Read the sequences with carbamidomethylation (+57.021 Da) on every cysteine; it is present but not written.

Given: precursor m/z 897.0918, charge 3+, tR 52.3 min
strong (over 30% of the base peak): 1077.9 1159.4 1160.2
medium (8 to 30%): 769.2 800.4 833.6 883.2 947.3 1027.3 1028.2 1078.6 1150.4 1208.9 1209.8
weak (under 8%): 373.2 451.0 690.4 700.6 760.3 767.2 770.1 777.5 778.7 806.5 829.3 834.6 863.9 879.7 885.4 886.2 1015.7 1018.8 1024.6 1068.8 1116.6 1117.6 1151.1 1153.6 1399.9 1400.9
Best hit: SGEVYTCQVEHPSVTS[Formyl]PLTVEWR
Estimated confidence: 75%
Next best: SGEVYTCQVEHPSVT[Formyl]SPLTVEWR - 10%
Observed mass: 2688.254 Da
Fragment assignments (top candidate): b4 = 373.2, y7^2 = 451.0, y5 = 690.4, y12^2 = 700.6, y13^2 = 769.2, y20-H2O^3 = 800.4, y14^2 = 833.6, y15^2 = 883.2, y16^2 = 947.3, y8 = 1015.7, b9 = 1024.6, y17^2 = 1027.3, y18-H2O^2 = 1068.8, y18^2 = 1077.9, y9 = 1116.6, y9 M+1 = 1117.6, y19-H2O^2 = 1150.4, b10 = 1153.6, y19^2 = 1159.4, y20^2 = 1208.9, y12 = 1399.9, y12 M+1 = 1400.9

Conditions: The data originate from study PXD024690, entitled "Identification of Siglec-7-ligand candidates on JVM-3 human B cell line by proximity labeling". Biological source: Homo sapiens. Experimental condition: strain: JVM-3; material: cells; treatment: Siglec-7-Fc bait; extract: streptavidin pull-down of proximity-biotinylated proteins. Proteolysis was carried out with trypsin. Instrument: LTQ Orbitrap Elite (fragmentation by CID). Fragment tolerance: 0.5 m/z.